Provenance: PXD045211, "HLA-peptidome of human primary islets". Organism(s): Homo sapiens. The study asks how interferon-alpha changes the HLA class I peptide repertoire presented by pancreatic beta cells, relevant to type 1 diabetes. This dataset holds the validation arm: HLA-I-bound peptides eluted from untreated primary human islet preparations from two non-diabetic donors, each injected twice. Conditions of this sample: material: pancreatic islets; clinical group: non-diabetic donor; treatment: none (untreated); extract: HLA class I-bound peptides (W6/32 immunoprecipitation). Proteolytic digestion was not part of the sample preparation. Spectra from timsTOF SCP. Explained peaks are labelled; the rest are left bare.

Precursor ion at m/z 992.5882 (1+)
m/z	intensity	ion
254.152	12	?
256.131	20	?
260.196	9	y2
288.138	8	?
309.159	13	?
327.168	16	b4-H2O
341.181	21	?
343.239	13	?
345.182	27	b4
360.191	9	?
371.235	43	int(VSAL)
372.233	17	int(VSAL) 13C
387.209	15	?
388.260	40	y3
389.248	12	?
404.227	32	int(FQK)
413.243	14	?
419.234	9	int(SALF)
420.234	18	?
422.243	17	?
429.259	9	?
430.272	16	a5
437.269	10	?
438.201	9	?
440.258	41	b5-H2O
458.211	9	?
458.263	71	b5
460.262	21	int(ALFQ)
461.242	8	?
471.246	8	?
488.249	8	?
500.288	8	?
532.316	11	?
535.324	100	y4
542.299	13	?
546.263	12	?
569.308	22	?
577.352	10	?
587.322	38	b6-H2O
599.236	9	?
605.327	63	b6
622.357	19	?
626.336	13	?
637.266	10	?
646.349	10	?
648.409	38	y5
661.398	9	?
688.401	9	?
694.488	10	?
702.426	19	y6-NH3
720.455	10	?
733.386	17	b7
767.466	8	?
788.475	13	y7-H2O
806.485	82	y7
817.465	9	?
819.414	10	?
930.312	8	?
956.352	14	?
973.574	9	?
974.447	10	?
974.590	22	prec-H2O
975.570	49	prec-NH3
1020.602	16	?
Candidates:
#1 SVSALFQKI - 0.99
Calculated mass: 991.5702 Da; Backbone bonds with an ion: 5 of 8; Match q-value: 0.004